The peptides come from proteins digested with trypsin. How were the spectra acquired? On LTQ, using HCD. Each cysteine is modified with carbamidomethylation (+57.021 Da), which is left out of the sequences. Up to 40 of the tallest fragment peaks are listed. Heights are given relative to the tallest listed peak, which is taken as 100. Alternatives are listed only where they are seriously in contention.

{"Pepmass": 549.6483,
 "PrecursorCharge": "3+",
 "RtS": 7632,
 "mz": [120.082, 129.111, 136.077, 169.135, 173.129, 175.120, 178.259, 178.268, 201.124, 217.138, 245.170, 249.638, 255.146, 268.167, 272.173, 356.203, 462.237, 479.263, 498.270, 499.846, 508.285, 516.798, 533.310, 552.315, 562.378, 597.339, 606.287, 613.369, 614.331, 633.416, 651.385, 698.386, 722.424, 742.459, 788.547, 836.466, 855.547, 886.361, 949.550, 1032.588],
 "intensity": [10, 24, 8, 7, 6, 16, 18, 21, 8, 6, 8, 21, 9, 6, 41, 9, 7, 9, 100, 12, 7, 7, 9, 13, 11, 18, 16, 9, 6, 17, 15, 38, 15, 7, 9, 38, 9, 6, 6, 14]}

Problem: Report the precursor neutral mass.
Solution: It comes to 1645.923 Da, via (m/z − 1.00728) × 3.

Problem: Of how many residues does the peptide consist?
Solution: Its length is 15 residues.

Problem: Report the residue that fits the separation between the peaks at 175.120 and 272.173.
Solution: Taking the difference yields 97.053, in agreement with proline (P), residue mass 97.053.

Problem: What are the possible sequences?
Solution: VPLNQVANITVPEPR, very strong

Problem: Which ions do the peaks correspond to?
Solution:
169.14 a2+
173.13 internal TV-CO
175.12 y1+
201.12 internal TV
249.64 y4++
255.15 y2-NH3+
272.17 y2+
498.27 y4+
552.32 b5+
597.34 y5+
651.39 b6+
698.39 y6+
722.42 b7+
836.47 b8+
949.55 b9+
1032.59 b10-H2O+